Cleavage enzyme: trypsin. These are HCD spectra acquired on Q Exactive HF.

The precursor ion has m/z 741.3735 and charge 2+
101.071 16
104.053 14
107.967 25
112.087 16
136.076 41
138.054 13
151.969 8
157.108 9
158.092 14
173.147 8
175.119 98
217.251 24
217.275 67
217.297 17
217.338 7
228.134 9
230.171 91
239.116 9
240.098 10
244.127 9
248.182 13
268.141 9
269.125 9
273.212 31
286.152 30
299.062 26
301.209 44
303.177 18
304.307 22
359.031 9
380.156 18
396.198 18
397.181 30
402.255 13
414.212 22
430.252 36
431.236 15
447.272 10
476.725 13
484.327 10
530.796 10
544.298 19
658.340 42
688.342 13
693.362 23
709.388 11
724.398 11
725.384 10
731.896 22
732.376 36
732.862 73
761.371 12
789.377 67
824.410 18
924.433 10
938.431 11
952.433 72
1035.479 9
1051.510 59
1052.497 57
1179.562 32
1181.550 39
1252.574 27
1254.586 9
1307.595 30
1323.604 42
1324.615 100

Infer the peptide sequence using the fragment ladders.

Precursor m/z 741.3735, charge 2+, neutral mass 1480.732 Da.

We read the y series from the C-terminus, starting from water plus a proton (19.018):
y1 175.119: +156.101 = R
y2 303.177: +128.058 = Q
y3 431.236: +128.059 = Q
y5 693.362: +262.126 = tentatively V + Y, order unknown
y6 824.410: +131.048 = M
y8 1052.497: +228.087 = tentatively M + P, or N + N, order unknown
y9 1181.550: +129.053 = E
End of the y ladder to MH+: 300.19 = A with the terminal +229.16

b fragments, read from the N-terminus, starting with one proton (1.007):
b1 301.209: +300.202 = A with the terminal +229.16
b2 430.252: +129.043 = E
b3 544.298: +114.046 = N
b4 658.340: +114.042 = N
b5 789.377: +131.037 = M
b6 952.433: +163.056 = Y
b7 1051.510: +99.077 = V
b8 1179.562: +128.052 = Q
Remaining mass between the last b ion and MH+ - H2O: 284.17 = tentatively Q + R, order unknown

The assignment is (tmt)-AENNMYVQQR, and calculation gives its mass as 1480.730 Da.

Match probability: 0.99
Peak assignments: 175.119 [y1], 230.171 [cleaved tag], 732.862 [precursor-NH3^2], 952.433 [b6], 789.377 [b5], 1051.510 [b7], 1052.497 [y8], 301.209 [b1], 658.340 [b4], 136.076 [imm. Y], 1181.550 [y9], 732.376 [precursor-H2O^2], 430.252 [b2], 1179.562 [b8], 273.212 [a1], 286.152 [y2-NH3], 693.362 [y5], 414.212 [y3-NH3], 544.298 [b3], 824.410 [y6], 303.177 [y2], 112.087 [imm. R-NH3], 101.071 [imm. Q], 431.236 [y3], 104.053 [imm. M], 158.092 [y1-NH3], 402.255 [a2], 157.108 [y1-H2O], 1035.479 [y8-NH3], 228.134 [int VQ]